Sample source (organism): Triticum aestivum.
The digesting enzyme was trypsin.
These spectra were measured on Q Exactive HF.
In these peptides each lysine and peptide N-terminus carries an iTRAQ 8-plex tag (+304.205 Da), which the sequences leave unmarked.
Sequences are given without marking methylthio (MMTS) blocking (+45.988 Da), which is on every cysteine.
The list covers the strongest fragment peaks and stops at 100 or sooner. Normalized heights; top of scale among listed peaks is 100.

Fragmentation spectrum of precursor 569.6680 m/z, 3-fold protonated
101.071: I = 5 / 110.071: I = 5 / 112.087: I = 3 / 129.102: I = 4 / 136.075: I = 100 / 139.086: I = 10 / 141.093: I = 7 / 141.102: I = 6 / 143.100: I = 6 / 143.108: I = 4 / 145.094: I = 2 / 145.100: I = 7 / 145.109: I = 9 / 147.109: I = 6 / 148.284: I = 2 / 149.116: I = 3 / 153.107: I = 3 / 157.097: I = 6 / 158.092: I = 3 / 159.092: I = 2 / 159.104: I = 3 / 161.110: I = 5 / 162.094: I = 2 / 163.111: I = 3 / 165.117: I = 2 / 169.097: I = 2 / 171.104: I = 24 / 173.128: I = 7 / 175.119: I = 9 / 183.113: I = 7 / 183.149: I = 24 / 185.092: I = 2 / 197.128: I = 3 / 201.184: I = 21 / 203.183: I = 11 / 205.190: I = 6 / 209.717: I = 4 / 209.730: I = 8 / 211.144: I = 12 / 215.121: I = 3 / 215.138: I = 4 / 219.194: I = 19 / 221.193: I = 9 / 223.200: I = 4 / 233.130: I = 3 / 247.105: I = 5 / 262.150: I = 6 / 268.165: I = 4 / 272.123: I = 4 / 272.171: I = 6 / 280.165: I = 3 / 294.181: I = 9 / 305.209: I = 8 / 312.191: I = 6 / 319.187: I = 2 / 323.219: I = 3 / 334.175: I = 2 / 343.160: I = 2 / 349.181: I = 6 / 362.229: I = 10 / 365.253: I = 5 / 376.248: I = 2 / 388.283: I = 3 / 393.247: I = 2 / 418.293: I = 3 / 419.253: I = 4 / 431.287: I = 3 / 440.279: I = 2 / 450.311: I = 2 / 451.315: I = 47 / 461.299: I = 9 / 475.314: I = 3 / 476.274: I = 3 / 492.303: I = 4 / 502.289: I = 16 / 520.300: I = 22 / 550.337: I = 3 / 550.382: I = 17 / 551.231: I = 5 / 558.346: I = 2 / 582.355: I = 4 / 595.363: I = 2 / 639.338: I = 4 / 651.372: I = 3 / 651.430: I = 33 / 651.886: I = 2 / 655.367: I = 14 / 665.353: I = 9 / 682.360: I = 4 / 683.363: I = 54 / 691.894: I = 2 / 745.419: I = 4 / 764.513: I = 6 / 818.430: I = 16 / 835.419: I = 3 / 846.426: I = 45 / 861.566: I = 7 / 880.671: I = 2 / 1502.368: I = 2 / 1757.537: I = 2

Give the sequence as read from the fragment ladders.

Precursor neutral mass is 1705.982 Da (m/z 569.6680, charge state 3+).

y ladder, read from the C-terminal end, beginning with water plus a proton (19.018):
y1 451.315: +432.297 = K(+304.21)
y2 550.382: +99.067 = V
y3 651.430: +101.048 = T
y4 764.513: +113.083 = L/I
y5 861.566: +97.053 = P
The gap from the last y ion to the whole peptide (MH+) is 845.42, which corresponds to a stretch that the mass alone does not identify

b ladder from the N-terminus, baseline proton = 1.007:
b1 362.229: +361.222 = G with the terminal +304.21
b2 419.253: +57.024 = G
b3 520.300: +101.047 = T
b4 683.363: +163.063 = Y
b5 846.426: +163.063 = Y

Sequence matched: GGTYYPITVK (theoretical mass 1705.986 Da). Telling L from I takes more than these masses.

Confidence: very high
Assignments: 451.32 y1 | 550.38 y2 | 651.43 y3 | 764.51 y4 | 861.57 y5 | 431.29 y5²⁺ | 362.23 b1 | 419.25 b2 | 520.30 b3 | 683.36 b4 | 846.43 b5 | 502.29 b3-H2O | 665.35 b4-H2O | 492.30 a3 | 655.37 a4 | 818.43 a5 | 183.15 int(PI-CO) | 197.13 int(IT-H2O) | 211.14 int(PI) | 215.14 int(IT) | 294.18 int(PIT-H2O) | 312.19 int(PIT) | 136.08 immonium Y | 305.21 cleaved tag